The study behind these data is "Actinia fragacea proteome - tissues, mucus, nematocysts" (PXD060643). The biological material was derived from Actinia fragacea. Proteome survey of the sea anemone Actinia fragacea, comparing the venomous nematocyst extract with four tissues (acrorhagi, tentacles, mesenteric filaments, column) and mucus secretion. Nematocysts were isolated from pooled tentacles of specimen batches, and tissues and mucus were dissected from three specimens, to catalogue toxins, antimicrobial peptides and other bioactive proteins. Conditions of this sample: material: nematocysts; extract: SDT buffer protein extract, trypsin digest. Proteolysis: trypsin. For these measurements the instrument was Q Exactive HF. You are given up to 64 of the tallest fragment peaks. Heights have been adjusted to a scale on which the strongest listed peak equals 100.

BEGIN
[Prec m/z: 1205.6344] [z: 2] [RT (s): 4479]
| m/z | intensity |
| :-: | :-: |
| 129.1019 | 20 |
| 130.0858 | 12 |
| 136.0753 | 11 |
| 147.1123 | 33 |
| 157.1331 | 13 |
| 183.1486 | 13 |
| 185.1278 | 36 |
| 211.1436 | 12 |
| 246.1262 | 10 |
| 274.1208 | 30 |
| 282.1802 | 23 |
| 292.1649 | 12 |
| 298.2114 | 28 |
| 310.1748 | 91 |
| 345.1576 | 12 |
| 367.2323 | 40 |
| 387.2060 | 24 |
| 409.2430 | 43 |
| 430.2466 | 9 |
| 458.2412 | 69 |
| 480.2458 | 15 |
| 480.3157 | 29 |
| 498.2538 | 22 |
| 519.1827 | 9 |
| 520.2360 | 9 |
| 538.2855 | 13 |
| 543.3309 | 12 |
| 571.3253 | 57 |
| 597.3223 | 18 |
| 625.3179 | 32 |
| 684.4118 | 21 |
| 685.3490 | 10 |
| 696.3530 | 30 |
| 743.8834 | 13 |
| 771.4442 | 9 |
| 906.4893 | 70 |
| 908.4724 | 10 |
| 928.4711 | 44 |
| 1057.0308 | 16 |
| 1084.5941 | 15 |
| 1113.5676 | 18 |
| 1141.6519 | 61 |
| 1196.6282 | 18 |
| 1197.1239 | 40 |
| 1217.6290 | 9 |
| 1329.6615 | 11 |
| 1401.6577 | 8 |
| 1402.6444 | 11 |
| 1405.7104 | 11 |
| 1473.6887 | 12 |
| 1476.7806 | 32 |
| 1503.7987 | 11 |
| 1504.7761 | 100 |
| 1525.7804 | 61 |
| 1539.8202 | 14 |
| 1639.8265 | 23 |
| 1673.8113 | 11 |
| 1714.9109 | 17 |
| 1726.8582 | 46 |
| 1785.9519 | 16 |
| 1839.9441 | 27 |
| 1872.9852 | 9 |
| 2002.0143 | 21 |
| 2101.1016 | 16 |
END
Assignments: none
Top hit: none found